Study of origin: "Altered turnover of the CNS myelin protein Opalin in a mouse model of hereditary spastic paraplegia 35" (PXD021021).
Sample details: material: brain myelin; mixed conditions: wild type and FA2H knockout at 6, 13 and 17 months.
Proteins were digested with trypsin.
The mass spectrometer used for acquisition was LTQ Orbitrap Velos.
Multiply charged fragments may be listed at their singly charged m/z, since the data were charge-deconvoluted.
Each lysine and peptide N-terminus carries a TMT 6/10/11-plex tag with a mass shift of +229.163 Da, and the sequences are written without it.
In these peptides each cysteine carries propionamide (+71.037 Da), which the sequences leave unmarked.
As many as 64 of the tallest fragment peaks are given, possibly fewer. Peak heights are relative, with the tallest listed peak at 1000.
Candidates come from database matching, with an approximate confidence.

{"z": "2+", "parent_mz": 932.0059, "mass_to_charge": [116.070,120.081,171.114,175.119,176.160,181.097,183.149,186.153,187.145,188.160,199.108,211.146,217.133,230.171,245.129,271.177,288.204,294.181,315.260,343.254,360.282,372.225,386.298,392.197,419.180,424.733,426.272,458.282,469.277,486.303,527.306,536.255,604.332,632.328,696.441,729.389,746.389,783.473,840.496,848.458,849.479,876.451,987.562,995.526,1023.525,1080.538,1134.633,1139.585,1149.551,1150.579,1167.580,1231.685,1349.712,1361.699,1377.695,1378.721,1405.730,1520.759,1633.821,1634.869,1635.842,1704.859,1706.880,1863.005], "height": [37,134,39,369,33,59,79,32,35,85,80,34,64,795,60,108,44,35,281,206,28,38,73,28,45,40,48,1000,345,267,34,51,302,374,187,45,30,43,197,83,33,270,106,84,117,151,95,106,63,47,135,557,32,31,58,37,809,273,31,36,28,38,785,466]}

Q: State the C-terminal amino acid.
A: R, that is, arginine.

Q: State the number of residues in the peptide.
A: Residues: 14.

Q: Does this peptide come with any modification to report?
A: The answer is no.

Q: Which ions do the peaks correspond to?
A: b2 = 458.282, y12 = 1405.730, intact tag = 230.171, y11 = 1231.685, precursor = 1863.005, b3 = 632.328, y1 = 175.119, y4-NH3 = 469.277, a3 = 604.332, a1 = 315.260, y13 = 1520.759, b5 = 876.451, y4 = 486.303, b1 = 343.254, y8 = 840.496, y6 = 696.441, b7 = 1080.538, b8 = 1167.580, immonium F = 120.081, b6 = 1023.525, y2-NH3 = 271.177, y9 = 987.562, y10 = 1134.633, a6 = 995.526, a5 = 848.458, PT internal = 199.108, PI-CO internal = 183.149, PF-CO internal = 217.133, b8-H2O = 1149.551, PF internal = 245.129, PT-H2O internal = 181.097, PFFGS internal = 536.255, y2 = 288.204, y7 = 783.473, PT-CO internal = 171.114, y3-NH3 = 372.225, PI internal = 211.146, PFF internal = 392.197

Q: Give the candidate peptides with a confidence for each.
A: LDCPFFGSPIPTLR, probability 0.99

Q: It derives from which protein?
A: Neurofascin (Nfasc, Q810U3), residues 450 to 463.

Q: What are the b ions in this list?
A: b1, b2, b3, b5, b6, b7 and b8.

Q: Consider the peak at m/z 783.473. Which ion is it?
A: m/z 783.473 is labelled y7, which refers to the last 7 residues (SPIPTLR), charge 1+.

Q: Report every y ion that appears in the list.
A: y1, y2, y4, y6, y7, y8, y9, y10, y11, y12 and y13.